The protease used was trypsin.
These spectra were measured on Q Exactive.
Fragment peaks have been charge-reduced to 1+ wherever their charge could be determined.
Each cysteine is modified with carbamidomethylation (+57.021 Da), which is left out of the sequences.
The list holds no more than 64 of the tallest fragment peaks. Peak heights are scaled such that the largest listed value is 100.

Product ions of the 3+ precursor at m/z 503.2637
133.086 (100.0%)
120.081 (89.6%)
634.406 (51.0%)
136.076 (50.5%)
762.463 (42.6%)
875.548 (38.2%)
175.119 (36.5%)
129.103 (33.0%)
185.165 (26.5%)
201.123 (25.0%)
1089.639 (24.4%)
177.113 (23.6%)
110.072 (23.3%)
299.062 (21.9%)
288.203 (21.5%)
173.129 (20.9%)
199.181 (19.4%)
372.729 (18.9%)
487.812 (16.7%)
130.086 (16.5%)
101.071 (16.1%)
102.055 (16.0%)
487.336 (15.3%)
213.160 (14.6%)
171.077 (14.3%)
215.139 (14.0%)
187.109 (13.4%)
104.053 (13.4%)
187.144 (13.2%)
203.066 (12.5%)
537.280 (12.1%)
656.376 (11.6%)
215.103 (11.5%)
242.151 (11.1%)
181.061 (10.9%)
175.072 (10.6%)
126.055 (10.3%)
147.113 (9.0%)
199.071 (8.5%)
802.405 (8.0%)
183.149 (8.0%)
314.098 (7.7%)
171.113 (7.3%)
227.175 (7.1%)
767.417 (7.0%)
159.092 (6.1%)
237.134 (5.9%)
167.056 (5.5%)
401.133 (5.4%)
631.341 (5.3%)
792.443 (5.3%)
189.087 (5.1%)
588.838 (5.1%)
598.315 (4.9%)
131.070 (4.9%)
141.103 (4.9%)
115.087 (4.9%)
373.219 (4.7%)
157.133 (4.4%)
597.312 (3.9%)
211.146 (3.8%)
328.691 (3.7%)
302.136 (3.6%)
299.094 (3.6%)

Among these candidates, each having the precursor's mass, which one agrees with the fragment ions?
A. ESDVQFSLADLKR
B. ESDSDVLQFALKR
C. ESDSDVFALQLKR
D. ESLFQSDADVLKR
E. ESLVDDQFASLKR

Answer: B (ESDSDVLQFALKR). The b and y ions that match come to 2 for A, 8 for B, 5 for C, 1 for D and 1 for E.

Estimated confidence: confident, 99%
Peaks accounted for:
- imm. Q, 101.07
- a1, 102.06
- imm. F, 120.08
- y1, 175.12
- a2, 189.09
- b2-H2O, 199.07
- internal-SDV, 302.14
- b3-H2O, 314.10
- y6-NH3^2, 373.22
- b4-H2O, 401.13
- y4, 487.34
- y8^2, 487.81
- y10^2, 588.84
- y5, 634.41
- y6, 762.46
- y7, 875.55
- y9, 1089.64